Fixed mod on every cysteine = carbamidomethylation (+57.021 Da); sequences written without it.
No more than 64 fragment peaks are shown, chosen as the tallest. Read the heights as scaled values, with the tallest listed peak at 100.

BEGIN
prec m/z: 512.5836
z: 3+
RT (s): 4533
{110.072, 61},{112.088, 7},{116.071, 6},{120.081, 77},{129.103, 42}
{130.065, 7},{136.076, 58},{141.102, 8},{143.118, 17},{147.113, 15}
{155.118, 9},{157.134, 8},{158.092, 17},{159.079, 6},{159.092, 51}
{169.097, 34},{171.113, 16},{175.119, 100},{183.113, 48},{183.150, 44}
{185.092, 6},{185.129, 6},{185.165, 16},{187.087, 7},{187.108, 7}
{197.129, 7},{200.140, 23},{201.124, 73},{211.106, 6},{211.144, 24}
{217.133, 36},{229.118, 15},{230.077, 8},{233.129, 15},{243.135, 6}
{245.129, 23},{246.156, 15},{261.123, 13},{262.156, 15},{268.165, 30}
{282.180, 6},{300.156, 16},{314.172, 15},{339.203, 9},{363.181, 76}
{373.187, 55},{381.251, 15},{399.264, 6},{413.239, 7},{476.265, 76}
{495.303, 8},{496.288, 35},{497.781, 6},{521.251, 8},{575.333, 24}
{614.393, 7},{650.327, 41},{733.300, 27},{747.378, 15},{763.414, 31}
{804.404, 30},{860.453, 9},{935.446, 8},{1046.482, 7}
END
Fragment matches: 175.12: y1, 363.18: y3, 476.27: y4, 575.33: y5, 747.38: y7, 804.40: y8, 935.45: y9, 229.12: b2, 158.09: y1-NH3, 1046.48: y10-NH3, 211.11: b2-H2O, 201.12: a2, 230.08: int GGD, 373.19: int PFQ, 112.09: imm R-NH3, 120.08: imm F
Top candidate: EVPFQMGGDVIGMR - 0.99
Modifications: none | Calculated mass: 1534.7272 Da | Mass error: +1.1 ppm | Share of listed intensity explained: 39% | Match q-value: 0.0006 | Neutral mass: 1534.729 Da | Stretches of unproven order: E1-V2, P3-Q5, G8-D9, G12-M13

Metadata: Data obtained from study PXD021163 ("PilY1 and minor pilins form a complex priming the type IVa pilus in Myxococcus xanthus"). The sample material stems from Myxococcus xanthus DK 1622. Sample details: strain: DK1622 derivative. enzyme=trypsin. Data were collected on Q Exactive.